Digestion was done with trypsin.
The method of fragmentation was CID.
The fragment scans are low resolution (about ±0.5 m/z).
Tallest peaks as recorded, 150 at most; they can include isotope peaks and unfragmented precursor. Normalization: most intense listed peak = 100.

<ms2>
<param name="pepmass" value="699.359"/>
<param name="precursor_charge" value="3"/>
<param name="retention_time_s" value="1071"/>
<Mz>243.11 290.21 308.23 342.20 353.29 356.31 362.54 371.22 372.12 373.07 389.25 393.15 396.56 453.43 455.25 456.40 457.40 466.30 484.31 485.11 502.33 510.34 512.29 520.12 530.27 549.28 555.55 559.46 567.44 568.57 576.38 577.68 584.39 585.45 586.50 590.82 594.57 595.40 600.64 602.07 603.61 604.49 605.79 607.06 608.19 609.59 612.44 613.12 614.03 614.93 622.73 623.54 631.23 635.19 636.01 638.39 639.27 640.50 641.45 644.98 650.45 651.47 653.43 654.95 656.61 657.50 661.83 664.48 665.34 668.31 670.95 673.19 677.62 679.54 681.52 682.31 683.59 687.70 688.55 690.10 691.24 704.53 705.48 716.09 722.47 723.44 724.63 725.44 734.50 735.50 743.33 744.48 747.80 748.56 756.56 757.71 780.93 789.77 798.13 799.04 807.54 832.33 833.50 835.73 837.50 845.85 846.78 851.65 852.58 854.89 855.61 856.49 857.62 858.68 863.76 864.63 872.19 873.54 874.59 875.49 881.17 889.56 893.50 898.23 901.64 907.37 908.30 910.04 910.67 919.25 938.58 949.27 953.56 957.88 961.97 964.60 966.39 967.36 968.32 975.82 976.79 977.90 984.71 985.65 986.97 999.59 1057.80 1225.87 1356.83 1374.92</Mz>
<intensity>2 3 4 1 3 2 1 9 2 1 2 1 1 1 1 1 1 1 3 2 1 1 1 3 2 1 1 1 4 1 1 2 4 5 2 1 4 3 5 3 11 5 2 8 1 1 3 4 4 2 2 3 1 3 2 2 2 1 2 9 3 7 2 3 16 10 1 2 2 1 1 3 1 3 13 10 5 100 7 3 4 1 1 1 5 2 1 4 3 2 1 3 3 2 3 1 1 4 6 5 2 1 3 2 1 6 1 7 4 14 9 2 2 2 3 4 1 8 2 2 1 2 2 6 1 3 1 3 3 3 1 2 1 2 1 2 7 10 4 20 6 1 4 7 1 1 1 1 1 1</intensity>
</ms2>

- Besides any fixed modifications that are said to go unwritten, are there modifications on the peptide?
  Modifications to report: none.

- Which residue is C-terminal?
  It is lysine (K).

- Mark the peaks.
  371.22: y_3 +SHK
585.45: y_5 +TI
722.47: y_6 +H
851.65: y_7 +E
964.60: y_8 +I
656.61: y_16+++
389.25: b_3 +EMQ
873.54: b_7
623.54: b_10++ +QMI
687.70: b_11++ +E
756.56: b_12++ +H
975.82: b_16++
353.29: y_3-H2O
833.50: y_7-H2O
603.61: y_10-H2O++
855.61: b_7-H2O
967.36: b_16-NH3++
644.98: b_16-H2O+++
854.89: y_14++ or b_14-H2O++
372.12: y_3 iso1
586.50: y_5 iso1
723.44: y_6 iso1
852.58: y_7 iso1
874.59: b_7 iso1

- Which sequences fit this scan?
  1) EMQIKKDQMIEHTISHK - very high

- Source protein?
  DNA-directed RNA polymerase subunit omega (rpoZ, O35011), residues 29 to 45.